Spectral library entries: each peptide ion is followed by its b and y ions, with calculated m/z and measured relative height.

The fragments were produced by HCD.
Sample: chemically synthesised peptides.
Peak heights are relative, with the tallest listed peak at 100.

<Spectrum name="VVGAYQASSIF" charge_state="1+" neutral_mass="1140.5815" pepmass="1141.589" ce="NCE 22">
<moz>327.2027 490.2660 618.3246 652.3301 689.3617 776.3937 815.3934 863.4258 943.4520 976.5098</moz>
<RelativeIntensity>4 11 35 24 63 37 15 52 15 100</RelativeIntensity>
<assignment>"b4" "b5" "b6" "y6" "b7" "b8" "y7" "b9" "y9" "b10"</assignment>
</Spectrum>

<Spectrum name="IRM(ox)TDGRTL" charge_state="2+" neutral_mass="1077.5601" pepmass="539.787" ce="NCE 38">
<moz>132.1019 233.1496 270.1924 423.7162 446.2722 483.2453 561.2991 633.3025 662.3468</moz>
<RelativeIntensity>11 22 12 14 100 41 36 27 16</RelativeIntensity>
<assignment>"y1" "y2" "b2" "b7++" "y4" "y8++" "y5" "b5" "y6"</assignment>
</Spectrum>

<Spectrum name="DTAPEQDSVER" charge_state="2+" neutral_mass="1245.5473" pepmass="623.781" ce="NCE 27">
<moz>175.1190 217.0819 288.1190 304.1616 480.2251 490.2620 515.7437 605.2889 733.3475 862.3901 959.4429 1030.4800</moz>
<RelativeIntensity>2 6 2 2 100 4 26 6 11 8 59 7</RelativeIntensity>
<assignment>"y1" "b2" "b3" "y2" "y8++" "y4" "y9++" "y5" "y6" "y7" "y8" "y9"</assignment>
</Spectrum>

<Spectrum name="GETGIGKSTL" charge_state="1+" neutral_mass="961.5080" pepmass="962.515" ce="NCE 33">
<moz>187.0713 233.1496 288.1190 320.1816 345.1405 448.2766 458.2245 505.2980 515.2460 618.3821 643.3409 675.4036 730.3730 776.4512 831.4207</moz>
<RelativeIntensity>28 5 16 4 76 56 37 100 18 15 16 19 72 27 23</RelativeIntensity>
<assignment>"b2" "y2" "b3" "y3" "b4" "y4" "b5" "y5" "b6" "y6" "b7" "y7" "b8" "y8" "b9"</assignment>
</Spectrum>

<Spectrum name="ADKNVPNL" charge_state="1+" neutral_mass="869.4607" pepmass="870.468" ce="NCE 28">
<moz>246.1448 315.1663 343.1976 429.2092 442.2660 528.2776 556.3090 625.3304 684.4039 739.3734</moz>
<RelativeIntensity>1 8 26 22 7 100 1 3 3 3</RelativeIntensity>
<assignment>"y2" "b3" "y3" "b4" "y4" "b5" "y5" "b6" "y6" "b7"</assignment>
</Spectrum>

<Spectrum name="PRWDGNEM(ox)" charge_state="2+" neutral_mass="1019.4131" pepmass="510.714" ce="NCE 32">
<moz>166.0532 254.1611 278.1373 295.0958 306.6481 363.6695 428.1908 440.2405 555.2674 612.2889 726.3318 855.3744 923.3676</moz>
<RelativeIntensity>100 27 2 8 2 6 7 5 41 25 78 69 4</RelativeIntensity>
<assignment>"y1" "b2" "b4++" "y2" "b5++" "b6++" "b7++" "b3" "b4" "b5" "b6" "b7" "y7"</assignment>
</Spectrum>

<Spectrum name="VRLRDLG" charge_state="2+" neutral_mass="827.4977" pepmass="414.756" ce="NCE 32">
<moz>189.1234 256.1768 263.1846 320.6981 365.2219 369.2609 377.2401 460.2514 573.3355</moz>
<RelativeIntensity>5 8 9 100 7 2 3 5 41</RelativeIntensity>
<assignment>"y2" "b2" "b4++" "b5++" "y6++" "b3" "b6++" "y4" "y5"</assignment>
</Spectrum>